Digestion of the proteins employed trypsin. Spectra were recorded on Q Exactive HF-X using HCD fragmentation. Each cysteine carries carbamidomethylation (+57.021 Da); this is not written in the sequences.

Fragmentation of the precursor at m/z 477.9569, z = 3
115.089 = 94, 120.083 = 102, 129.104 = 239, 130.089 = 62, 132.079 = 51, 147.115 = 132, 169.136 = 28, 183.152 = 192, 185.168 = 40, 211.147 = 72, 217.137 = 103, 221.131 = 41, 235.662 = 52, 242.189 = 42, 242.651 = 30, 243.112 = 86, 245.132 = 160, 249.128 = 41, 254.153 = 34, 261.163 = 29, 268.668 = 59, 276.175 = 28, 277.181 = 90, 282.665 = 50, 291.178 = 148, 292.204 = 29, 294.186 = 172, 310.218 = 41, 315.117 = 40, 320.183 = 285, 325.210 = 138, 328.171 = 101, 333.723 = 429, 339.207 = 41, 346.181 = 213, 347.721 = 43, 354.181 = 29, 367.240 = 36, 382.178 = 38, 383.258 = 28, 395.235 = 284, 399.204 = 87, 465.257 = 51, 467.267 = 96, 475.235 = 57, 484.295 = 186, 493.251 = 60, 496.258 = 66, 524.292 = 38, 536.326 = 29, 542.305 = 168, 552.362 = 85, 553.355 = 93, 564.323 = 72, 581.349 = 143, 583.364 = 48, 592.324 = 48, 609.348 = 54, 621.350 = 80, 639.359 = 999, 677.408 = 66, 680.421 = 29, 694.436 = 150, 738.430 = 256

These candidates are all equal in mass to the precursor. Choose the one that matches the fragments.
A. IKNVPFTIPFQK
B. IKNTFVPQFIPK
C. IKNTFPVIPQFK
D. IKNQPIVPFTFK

IKNQPIVPFTFK (D). The b and y ions that match come to 2 for A, 2 for B, 3 for C and 14 for D.

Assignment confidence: 99%
Peak annotations: y5 639.359; y5++ 320.183; y3 395.235; y6 738.430; y1-H2O 129.104; int. PFT 346.181; int. PI-CO 183.152; b4 484.295; y2 294.186; y4 542.305; int. PF 245.132; b6 694.436; b5++ 291.178; b5 581.349; y1 147.115; int. PF-CO 217.137; Imm-F 120.083; int. PFT-H2O 328.171; b4-NH3 467.267; a5 553.355; int. NQ 243.112; y5-H2O 621.350; int. PI 211.147; b5-NH3 564.323; b6-NH3 677.408; y1-NH3 130.089; int. PFTF 493.251; b5-NH3++ 282.665; b6++ 347.721; b2 242.189; b3-NH3 339.207; int. PIV 310.218; int. FT-CO 221.131; int. FT 249.128; y4-H2O 524.292; b4++ 242.651; y2-H2O 276.175